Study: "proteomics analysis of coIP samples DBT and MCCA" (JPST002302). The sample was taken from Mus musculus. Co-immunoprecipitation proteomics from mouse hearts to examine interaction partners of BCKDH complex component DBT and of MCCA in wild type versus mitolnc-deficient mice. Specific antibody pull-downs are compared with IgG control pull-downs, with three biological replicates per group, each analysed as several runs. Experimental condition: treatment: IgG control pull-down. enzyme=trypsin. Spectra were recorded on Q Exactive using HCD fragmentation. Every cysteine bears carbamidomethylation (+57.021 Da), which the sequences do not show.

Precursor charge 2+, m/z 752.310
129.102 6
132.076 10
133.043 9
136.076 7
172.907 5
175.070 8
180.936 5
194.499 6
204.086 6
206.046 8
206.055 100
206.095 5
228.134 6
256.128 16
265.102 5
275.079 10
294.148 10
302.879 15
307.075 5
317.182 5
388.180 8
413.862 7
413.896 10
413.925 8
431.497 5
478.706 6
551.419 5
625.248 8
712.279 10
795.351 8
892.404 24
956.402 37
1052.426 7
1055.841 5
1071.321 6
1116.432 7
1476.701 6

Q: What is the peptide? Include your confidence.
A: SSVNCPFSSQ[Deamidated]DM[Oxidation]K
Confidence: very likely, 95%

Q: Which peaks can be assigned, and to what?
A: 294.148: y(2); 625.248: y(5); 712.279: y(6); 956.402: y(8); 478.706: y(8)++; 1116.432: y(9); 175.070: b(2); 388.180: b(4); 129.102: y(1)-H2O; 795.351: y(7)-CH4SO; 892.404: y(8)-CH4SO; 1052.426: y(9)-CH4SO; 256.128: b(3)-H2O; 133.043: imm. C(cam)